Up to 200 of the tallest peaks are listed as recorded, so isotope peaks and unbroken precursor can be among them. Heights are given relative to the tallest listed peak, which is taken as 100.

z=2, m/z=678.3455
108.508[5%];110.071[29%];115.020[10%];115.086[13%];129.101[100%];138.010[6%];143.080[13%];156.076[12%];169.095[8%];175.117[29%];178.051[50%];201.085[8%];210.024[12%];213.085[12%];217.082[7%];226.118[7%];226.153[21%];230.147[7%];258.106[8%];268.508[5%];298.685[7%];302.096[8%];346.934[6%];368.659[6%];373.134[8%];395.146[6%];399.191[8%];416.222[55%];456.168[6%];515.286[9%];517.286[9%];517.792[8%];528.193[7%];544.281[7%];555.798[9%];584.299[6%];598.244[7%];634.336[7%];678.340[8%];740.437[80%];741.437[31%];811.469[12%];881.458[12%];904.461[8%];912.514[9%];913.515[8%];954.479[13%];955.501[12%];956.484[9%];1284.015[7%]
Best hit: AADDATAPKVPSGR
Reliability: 99%
PTMs: none
Calculated monoisotopic mass: 1354.6841 Da
Intensity explained: 41%
Species: Streptomyces coelicolor
Neutral mass: 1354.676 Da
Residues the ladder does not order: P8-K9, P11-G13
Matched peaks:
m/z 175.117: y1
m/z 416.222: y4
m/z 515.286: y5
m/z 740.437: y7
m/z 811.469: y8
m/z 912.514: y9
m/z 143.080: b2
m/z 258.106: b3
m/z 373.134: b4
m/z 399.191: y4-NH3
m/z 598.244: b7-H2O
m/z 115.086: a2
m/z 678.340: precursor²⁺
m/z 302.096: int. ADD
m/z 741.437: y7+i
m/z 913.515: y9+i

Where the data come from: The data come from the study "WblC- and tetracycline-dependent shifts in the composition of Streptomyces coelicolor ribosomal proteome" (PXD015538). organism=Streptomyces coelicolor A3(2). Conditions of this sample: strain: A3(2); material: 70S ribosome fraction; genotype: wild type; treatment: untreated. The proteins were cleaved with trypsin. Fragmentation was carried out by HCD, with Q Exactive as the instrument.